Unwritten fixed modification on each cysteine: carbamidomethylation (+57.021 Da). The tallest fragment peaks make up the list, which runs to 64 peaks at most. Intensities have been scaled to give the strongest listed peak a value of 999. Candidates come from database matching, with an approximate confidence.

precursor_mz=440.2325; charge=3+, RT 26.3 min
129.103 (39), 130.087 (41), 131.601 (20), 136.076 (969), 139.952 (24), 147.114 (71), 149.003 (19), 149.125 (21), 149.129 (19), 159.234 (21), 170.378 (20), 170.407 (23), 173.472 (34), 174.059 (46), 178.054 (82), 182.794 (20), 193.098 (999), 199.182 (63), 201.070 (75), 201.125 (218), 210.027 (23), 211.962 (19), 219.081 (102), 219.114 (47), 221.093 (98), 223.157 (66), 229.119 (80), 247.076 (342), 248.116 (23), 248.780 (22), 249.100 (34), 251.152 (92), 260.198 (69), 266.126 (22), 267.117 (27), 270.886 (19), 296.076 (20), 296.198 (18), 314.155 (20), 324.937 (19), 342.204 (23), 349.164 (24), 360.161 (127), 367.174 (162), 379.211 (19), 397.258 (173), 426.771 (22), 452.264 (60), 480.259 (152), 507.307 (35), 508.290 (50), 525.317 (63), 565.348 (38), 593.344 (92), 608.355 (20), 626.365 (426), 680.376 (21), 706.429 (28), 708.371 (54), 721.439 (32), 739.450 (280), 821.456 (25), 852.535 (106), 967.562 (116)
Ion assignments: {"129.103": "y1-H2O", "130.087": "y1-NH3", "136.076": "imm(Y)", "147.114": "y1", "193.098": "a2", "201.125": "internal-DL-CO", "219.081": "internal-MD-CO", "221.093": "b2", "223.157": "internal-HI-CO", "229.119": "internal-DL", "247.076": "internal-MD", "251.152": "internal-HI", "260.198": "y2", "266.126": "internal-QH", "342.204": "internal-DLL", "349.164": "internal-TQH-H2O", "360.161": "internal-MDL", "367.174": "internal-TQH", "379.211": "internal-QHI", "397.258": "y3", "426.771": "y7²⁺", "480.259": "internal-LTQH", "507.307": "y4-H2O", "508.290": "y4-NH3", "525.317": "y4", "608.355": "y5-H2O", "626.365": "y5", "721.439": "y6-H2O", "739.450": "y6", "852.535": "y7", "967.562": "y8"}
Assignment: GYMDLLTQHIK (secure)
PTMs: none
Chemical formula: C59H95N15O17S
Theoretical neutral mass: 1317.6751 Da
Intensity explained: 82%
Bond coverage: 9 of 10
Protein: Hemerythrin HHE cation binding domain protein (KsCSTR_40340, Q1Q7N9)
Taxon: Kuenenia stuttgartiensis
Specificity: one end was not made by the enzyme

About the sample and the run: Species sampled: Candidatus Kuenenia stuttgartensis. Experimental condition: run type: fraction series; strain: CSTR1; material: cell extract; extract: size exclusion fraction F18 (0.5 mL); fraction: F18. Protease used: trypsin. Which instrument and fragmentation? Orbitrap Fusion and HCD.